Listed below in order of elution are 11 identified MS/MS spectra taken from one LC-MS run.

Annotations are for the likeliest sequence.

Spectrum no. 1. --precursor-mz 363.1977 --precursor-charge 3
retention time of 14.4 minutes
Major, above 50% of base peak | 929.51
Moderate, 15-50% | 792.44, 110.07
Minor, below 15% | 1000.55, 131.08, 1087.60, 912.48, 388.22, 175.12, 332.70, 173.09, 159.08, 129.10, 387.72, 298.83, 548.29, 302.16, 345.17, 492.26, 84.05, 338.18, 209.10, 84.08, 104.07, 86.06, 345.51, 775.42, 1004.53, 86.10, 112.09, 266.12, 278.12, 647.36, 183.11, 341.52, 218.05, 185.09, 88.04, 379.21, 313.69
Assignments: y(1) 175.12 | y(2) 338.18 | y(5)²⁺ 332.70 | y(6) 792.44 | y(7) 929.51 | y(8) 1000.55 | b(2) 159.08 | y(4)-NH3 548.29 | y(5)-NH3 647.36 | y(6)-NH3 775.42 | y(6)-NH3²⁺ 388.22 | y(7)-NH3 912.48 | y(8)-NH3²⁺ 492.26 | b(3)-H2O 278.12 | a(2) 131.08 | int AH 209.10 | int HQ 266.12 | immonium Q-NH3 84.05 | immonium H 110.07 | immonium R-NH3 112.09
Interpretation: SAHQVARYR
Confidence: 99%
Modifications: none | Taxon: Homo sapiens | Measured neutral mass: 1086.571 Da

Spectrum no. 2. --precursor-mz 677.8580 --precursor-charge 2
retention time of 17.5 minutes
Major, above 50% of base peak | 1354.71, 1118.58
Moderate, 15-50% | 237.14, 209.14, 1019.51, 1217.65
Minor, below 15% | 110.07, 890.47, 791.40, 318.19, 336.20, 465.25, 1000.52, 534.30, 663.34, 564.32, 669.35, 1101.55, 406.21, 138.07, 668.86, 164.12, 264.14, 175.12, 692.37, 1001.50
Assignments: y(1) 175.12 | y(4) 406.21 | y(5) 534.30 | y(6) 663.34 | y(7) 791.40 | y(8) 890.47 | y(9) 1019.51 | y(10) 1118.58 | y(11) 1217.65 | b(2) 237.14 | b(3) 336.20 | b(4) 465.25 | b(5) 564.32 | b(6) 692.37 | y(9)-H2O 1001.50 | y(10)-NH3 1101.55 | b(3)-H2O 318.19 | a(2) 209.14 | prec-H2O²⁺ 668.86 | prec-NH3²⁺ 669.35 | prec 1354.71 | immonium H 110.07
Interpretation: HVVEVQEKSSGR
Confidence: 99%
Modifications: none | Taxon: Homo sapiens | Measured neutral mass: 1353.701 Da

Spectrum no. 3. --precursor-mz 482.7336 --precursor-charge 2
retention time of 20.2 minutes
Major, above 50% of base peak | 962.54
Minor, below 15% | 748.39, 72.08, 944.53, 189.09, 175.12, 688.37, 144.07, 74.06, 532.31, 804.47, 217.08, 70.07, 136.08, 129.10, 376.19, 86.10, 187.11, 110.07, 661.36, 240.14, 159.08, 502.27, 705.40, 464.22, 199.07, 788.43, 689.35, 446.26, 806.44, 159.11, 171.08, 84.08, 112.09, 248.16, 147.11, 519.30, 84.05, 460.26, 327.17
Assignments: y(1) 147.11 | y(2) 248.16 | y(5) 532.31 | y(6) 661.36 | y(7) 748.39 | b(2) 217.08 | y(1)-H2O 129.10 | b(2)-H2O 199.07 | a(2) 189.09 | immonium T 74.06 | immonium E-H2O 84.05 | immonium K-NH3 84.08 | immonium L/I 86.10
Interpretation: DTSEGNITK
Confidence: 99%
Modifications: none | Taxon: Homo sapiens | Measured neutral mass: 963.453 Da

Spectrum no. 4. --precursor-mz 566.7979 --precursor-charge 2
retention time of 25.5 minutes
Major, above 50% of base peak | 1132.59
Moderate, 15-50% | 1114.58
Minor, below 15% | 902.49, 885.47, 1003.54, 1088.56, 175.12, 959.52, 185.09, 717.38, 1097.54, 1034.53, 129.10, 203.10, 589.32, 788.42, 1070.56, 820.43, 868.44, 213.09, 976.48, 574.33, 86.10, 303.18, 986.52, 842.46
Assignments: y(1) 175.12 | y(2) 303.18 | y(7) 902.49 | y(8) 1003.54 | y(4)-NH3 589.32 | y(5)-NH3 717.38 | y(6)-NH3 788.42 | y(7)-NH3 885.47 | y(8)-NH3 986.52 | b(2)-H2O 213.09 | a(2) 203.10 | prec 1132.59
Interpretation: ETPAQFRQR
Confidence: 99%
Modifications: none | Taxon: Homo sapiens | Measured neutral mass: 1131.581 Da

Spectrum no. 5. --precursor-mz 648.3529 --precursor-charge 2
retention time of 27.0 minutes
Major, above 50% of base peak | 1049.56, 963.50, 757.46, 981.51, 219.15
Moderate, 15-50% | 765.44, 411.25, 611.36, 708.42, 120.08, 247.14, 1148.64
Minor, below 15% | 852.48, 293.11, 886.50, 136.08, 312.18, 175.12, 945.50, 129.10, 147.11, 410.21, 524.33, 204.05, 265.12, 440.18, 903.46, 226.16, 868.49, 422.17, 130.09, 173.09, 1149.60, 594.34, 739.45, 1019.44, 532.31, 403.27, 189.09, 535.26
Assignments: y(1) 147.11 | y(3) 403.27 | y(4) 532.31 | y(6) 757.46 | y(7) 886.50 | y(8) 1049.56 | y(9) 1148.64 | b(2) 247.14 | b(3) 410.21 | b(9) 1149.60 | y(1)-H2O 129.10 | y(1)-NH3 130.09 | y(6)-H2O 739.45 | y(7)-H2O 868.49 | a(2) 219.15 | int PK 226.16 | int YE-CO 265.12 | int YE 293.11 | immonium F 120.08 | immonium Y 136.08
Interpretation: FVYEPKEQKK
Confidence: 99%
Modifications: none | Taxon: Homo sapiens | Measured neutral mass: 1294.691 Da

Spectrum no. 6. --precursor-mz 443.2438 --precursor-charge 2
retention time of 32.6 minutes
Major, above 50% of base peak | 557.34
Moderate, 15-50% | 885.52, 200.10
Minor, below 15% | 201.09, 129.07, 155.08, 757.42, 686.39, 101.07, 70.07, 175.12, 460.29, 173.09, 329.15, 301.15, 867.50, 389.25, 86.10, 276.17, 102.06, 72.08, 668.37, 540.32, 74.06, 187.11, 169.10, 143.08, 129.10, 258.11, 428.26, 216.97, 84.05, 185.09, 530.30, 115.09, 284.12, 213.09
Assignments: y(1) 175.12 | y(2) 276.17 | y(3) 389.25 | y(4) 460.29 | y(5) 557.34 | y(6) 686.39 | y(7) 757.42 | b(2) 129.07 | b(3) 200.10 | b(4) 329.15 | y(5)-NH3 540.32 | y(6)-H2O 668.37 | a(2) 101.07 | a(4) 301.15 | int AA-CO 115.09 | int AA 143.08 | int PA 169.10 | int AE-CO 173.09 | int AE 201.09 | immonium P 70.07 | immonium T 74.06 | immonium E-H2O 84.05 | immonium L/I 86.10 | immonium E 102.06
Interpretation: GAAEPALTR
Confidence: 99%
Modifications: none | Taxon: Homo sapiens | Measured neutral mass: 884.473 Da

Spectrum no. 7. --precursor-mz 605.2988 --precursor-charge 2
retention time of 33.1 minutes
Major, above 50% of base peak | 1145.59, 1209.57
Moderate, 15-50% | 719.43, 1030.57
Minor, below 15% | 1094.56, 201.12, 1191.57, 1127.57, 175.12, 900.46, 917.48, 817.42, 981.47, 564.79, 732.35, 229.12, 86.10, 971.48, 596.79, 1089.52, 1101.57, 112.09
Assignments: y(1) 175.12 | y(6) 719.43 | y(8) 981.47 | y(9) 1094.56 | b(2) 229.12 | y(7)-NH3 817.42 | y(9)-CH4SO 1030.57 | b(9)-CH4SO 971.48 | a(2) 201.12 | prec-NH3²⁺ 596.79 | immonium L/I 86.10 | immonium R-NH3 112.09
Interpretation: DIM[Oxidation]DSSLTRR
Confidence: 90%
Modifications: oxidation on M3 | Taxon: Homo sapiens | Measured neutral mass: 1208.583 Da

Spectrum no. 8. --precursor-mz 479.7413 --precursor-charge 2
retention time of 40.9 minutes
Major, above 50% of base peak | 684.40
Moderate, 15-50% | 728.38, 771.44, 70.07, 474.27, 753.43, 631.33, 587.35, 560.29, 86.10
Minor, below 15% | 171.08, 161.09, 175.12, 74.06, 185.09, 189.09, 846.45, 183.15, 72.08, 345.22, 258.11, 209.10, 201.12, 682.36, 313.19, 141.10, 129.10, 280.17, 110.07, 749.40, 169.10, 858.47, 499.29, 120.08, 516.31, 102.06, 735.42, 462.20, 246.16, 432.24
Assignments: y(1) 175.12 | y(2) 246.16 | y(3) 432.24 | y(5) 560.29 | y(6) 631.33 | y(7) 728.38 | a(1) 102.06 | immonium P 70.07 | immonium T 74.06
Interpretation: ETPAGAWAR
Confidence: 99%
Modifications: none | Taxon: Homo sapiens | Measured neutral mass: 957.468 Da

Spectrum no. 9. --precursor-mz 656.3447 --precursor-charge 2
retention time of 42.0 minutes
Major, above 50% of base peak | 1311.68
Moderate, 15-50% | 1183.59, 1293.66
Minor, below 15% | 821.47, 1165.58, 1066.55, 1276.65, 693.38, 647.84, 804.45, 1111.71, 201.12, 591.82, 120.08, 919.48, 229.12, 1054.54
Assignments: y(6) 821.47 | y(9)²⁺ 591.82 | b(2) 229.12 | b(9) 1165.58 | y(6)-NH3 804.45 | y(7)-NH3 919.48 | y(8)-NH3 1066.55 | a(2) 201.12 | prec-NH3²⁺ 647.84 | prec 1311.68 | immonium F 120.08
Interpretation: EVFDFSQRRK
Confidence: 90%
Modifications: none | Taxon: Homo sapiens | Measured neutral mass: 1310.675 Da

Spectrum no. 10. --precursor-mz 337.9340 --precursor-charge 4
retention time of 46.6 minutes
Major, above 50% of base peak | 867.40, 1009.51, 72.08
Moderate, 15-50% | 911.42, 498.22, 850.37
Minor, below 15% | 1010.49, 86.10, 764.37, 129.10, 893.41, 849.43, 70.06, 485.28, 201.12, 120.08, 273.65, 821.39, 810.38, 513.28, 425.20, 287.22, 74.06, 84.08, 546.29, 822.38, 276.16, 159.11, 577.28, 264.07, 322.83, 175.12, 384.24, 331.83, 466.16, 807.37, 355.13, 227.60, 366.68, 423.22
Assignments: y(1) 175.12 | y(4) 546.29 | y(4)²⁺ 273.65 | y(6)²⁺ 366.68 | y(7)²⁺ 423.22 | a(2) 201.12 | immonium P 70.06 | immonium K-NH3 84.08 | immonium L/I 86.10 | immonium F 120.08
Interpretation: DLFKLGEPHHR
Confidence: 90%
Modifications: none | Measured neutral mass: 1347.707 Da

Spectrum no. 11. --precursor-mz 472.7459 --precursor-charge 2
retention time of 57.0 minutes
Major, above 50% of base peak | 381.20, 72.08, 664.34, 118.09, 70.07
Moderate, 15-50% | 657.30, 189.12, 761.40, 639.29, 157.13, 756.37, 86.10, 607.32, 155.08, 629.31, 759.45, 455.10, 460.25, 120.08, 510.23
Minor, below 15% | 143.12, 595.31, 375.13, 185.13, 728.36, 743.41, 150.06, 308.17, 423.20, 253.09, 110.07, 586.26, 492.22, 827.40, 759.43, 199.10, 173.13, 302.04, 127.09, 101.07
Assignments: y(1) 118.09 | y(2) 189.12 | b(3) 308.17 | b(4) 423.20 | b(5) 510.23 | b(6) 657.30 | b(7) 756.37 | b(8) 827.40 | b(5)-H2O 492.22 | b(6)-H2O 639.29 | a(2) 143.12 | a(6) 629.31 | int HD 253.09 | immonium V 72.08 | immonium H 110.07 | immonium F 120.08
Interpretation: AVHDSFVAV
Confidence: 99%
Modifications: none | Taxon: Homo sapiens | Measured neutral mass: 943.477 Da

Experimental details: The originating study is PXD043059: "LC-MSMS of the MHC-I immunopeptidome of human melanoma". Sample: Homo sapiens. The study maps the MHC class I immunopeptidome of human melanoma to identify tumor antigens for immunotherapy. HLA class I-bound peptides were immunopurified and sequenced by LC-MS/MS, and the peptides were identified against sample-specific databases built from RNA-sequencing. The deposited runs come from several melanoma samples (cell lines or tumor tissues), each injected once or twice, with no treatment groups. The sample: extract: MHC class I immunoprecipitated peptides. Sample preparation did not include digestion with a protease. Recorded on orbitrap.